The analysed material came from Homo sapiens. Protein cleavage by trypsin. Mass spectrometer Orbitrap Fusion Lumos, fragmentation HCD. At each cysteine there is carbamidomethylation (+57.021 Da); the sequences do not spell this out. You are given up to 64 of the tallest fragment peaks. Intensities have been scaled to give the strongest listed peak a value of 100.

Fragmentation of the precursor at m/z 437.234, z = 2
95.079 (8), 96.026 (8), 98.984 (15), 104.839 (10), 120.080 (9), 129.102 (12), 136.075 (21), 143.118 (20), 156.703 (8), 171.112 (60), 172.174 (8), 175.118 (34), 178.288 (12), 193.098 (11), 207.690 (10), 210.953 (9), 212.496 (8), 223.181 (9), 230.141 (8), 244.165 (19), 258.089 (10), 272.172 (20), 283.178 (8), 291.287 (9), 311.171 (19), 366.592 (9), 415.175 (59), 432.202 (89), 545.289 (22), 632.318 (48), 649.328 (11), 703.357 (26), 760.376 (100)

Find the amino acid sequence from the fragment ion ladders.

For precursor m/z 437.234 and charge 2+: neutral mass 872.453 Da.

Start at 19.018 (water plus a proton) and follow the y series from the C-terminus:
y1 175.118: +156.100 = R
y3 432.202: +257.084 = a gap, perhaps C(+57.02) + P, or E + Q
y4 545.289: +113.087 = L/I
y5 632.318: +87.029 = S
y6 703.357: +71.039 = A
y7 760.376: +57.019 = G
From: last y ion; to: whole peptide (MH+); difference: 113.08 = L/I

The steps fix LGASL[257.084]R, where a mass stands for residues that they leave open. Any L could be I.

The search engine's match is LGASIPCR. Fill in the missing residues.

PC(cam) accounts for the 257.084 gap (calc. 257.083).
The peptide's calculated mass is 872.454 Da.

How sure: secure
Assigned peaks: y1 +R 175.118, y3 +PC 432.202, y4 +I 545.289, y5 +S 632.318, y6 +A 703.357, y7 +G 760.376, b2 +LG 171.112, y3-NH3 415.175, b4-H2O 311.171, a2 143.118, internal-PC 258.089